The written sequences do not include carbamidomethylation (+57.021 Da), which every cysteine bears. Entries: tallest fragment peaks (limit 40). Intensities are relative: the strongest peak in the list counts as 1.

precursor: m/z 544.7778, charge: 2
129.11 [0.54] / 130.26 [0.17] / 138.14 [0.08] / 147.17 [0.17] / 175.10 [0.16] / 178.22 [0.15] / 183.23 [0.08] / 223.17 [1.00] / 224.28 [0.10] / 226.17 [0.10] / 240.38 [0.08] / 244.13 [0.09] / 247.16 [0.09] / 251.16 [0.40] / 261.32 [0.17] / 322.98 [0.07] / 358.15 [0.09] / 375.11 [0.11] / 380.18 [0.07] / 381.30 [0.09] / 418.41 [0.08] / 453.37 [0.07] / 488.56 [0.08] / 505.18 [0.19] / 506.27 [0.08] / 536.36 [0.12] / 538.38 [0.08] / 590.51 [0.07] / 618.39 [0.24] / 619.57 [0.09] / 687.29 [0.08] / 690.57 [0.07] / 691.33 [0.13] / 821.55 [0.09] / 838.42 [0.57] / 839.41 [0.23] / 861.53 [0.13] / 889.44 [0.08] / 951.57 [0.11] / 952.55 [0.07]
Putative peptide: HIFTGSANNK
Probability correct: 99%
Runners-up: -
Theoretical neutral mass: 1087.5411 Da; Precursor error: -0.0 ppm; Share of listed intensity explained: 59%; Cleavages seen: 6 of 9; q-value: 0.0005; Neutral mass: 1087.541 Da; Stretches of unproven order: T4-A7
Peak annotations:
mz,ion
147.17,y1
261.32,y2
375.11,y3
691.33,y7
838.42,y8
951.57,y9
251.16,b2
129.11,y1-H2O
244.13,y2-NH3
358.15,y3-NH3
380.18,b3-H2O
538.38,b5-H2O
223.17,a2
839.41,y8 M+1
952.55,y9 M+1

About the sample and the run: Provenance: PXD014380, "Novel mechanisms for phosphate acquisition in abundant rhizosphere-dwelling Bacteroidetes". Species of origin: Flavobacterium sp. 316. Sample details: strain: DSM2064 (UW101); treatment: phosphate replete; dose: 1.4 mM KH2PO4; medium: Minimal A medium with glucose. Digestion was done with trypsin. Instrument of acquisition: Orbitrap Fusion ETD. Fragment m/z values are accurate only to about 0.5.